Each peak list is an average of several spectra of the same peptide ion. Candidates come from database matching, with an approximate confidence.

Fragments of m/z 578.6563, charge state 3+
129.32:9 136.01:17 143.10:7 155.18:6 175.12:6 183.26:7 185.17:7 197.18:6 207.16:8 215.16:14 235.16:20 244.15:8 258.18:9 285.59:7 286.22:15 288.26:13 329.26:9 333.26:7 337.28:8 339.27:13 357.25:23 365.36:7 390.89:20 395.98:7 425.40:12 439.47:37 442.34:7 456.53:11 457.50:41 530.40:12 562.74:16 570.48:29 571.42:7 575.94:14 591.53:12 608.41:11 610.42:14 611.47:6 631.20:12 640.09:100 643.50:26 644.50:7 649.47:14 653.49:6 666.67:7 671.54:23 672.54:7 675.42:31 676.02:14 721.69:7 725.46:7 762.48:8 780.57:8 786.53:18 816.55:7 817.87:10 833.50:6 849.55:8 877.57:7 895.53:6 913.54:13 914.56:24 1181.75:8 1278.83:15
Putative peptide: VN[+0.9840]GIAPGPIQDTPGLRK
Posterior probability: 99%
Mods: deamidation on N2; Monoisotopic mass: 1732.9472 Da; Share of listed intensity explained: 45%; Cleavages seen: 10 of 16; Order not shown by the fragments: G3-I4, P8-I9, P13-K17
Peaks accounted for:
| m/z | ion |
|---|---|
| 197.18 | b2-18 |
| 215.16 | b2 |
| 244.15 | a3 |
| 457.50 | y8(2+) |
| 562.74 | y10(2+) |
| 570.48 | y5 |
| 571.42 | y5+i |
| 591.53 | y11(2+) |
| 610.42 | b7 |
| 611.47 | b7+i |
| 640.09 | y12(2+) |
| 653.49 | y6-18 |
| 671.54 | y6 |
| 672.54 | y6+i |
| 675.42 | y13(2+) |
| 786.53 | y7 |
| 817.87 | y16(2+) |
| 914.56 | y8 |
| 1181.75 | y11 |
| 1278.83 | y12 |

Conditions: The sample was obtained from Zea mays. Acquired with HCD fragmentation. Fragments were measured at unit resolution, so match them within 0.5 m/z.